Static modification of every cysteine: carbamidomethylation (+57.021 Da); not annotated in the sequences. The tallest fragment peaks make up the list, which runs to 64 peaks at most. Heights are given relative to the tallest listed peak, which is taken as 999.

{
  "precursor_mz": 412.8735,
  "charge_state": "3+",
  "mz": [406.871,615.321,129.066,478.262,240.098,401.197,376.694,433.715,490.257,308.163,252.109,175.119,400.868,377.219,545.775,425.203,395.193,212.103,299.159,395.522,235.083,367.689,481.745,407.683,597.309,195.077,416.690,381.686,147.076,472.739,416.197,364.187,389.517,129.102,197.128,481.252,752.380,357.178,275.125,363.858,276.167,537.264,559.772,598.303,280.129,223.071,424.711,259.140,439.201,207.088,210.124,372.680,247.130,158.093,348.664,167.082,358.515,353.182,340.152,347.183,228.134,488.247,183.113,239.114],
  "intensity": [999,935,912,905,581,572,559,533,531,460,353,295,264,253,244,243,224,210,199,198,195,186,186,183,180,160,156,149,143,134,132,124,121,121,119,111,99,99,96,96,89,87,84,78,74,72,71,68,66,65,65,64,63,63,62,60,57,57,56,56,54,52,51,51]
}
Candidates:
1. EQLNHHTTTR (99%)
Theoretical neutral mass: 1235.6007 Da | Share of listed intensity explained: 61% | Bond coverage: 8 of 9 | Source protein: DNA repair protein RAD50 (RAD50, Q92878) | Position in protein: 526-535 | Organism: Homo sapiens
Ion assignments: 158.09 (y1-NH3+) | 175.12 (y1+) | 228.13 (LN internal) | 239.11 (HT internal) | 240.10 (b2-H2O+) | 247.13 (HH-CO internal) | 252.11 (NH internal) | 259.14 (y2-NH3+) | 275.13 (HH internal) | 276.17 (y2+) | 299.16 (y5-H2O++) | 308.16 (y5++) | 353.18 (b3-H2O+) | 367.69 (y6-H2O++) | 376.69 (y6++) | 377.22 (y3+) | 406.87 (p-H2O+++) | 424.71 (y7-H2O++) | 425.20 (y7-NH3++) | 433.72 (y7++) | 478.26 (y4+) | 481.25 (y8-H2O++) | 481.75 (y8-NH3++) | 490.26 (y8++) | 545.78 (y9-NH3++) | 597.31 (y5-H2O+) | 615.32 (y5+) | 752.38 (y6+)

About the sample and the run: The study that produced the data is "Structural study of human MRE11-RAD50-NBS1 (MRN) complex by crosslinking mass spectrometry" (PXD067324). Taxonomy: Homo sapiens. Sample conditions: material: purified recombinant MRN complex with ATM and DNA; strain: Expi293F (expression host); treatment: BS3 crosslinking with 80 bp dsDNA, ATP and ATM; extract: in-gel trypsin digest. Digestion of the proteins employed trypsin. The peptides were measured on Orbitrap Exploris 480. Fragments with a clear isotope pattern were recalculated as singly charged ions.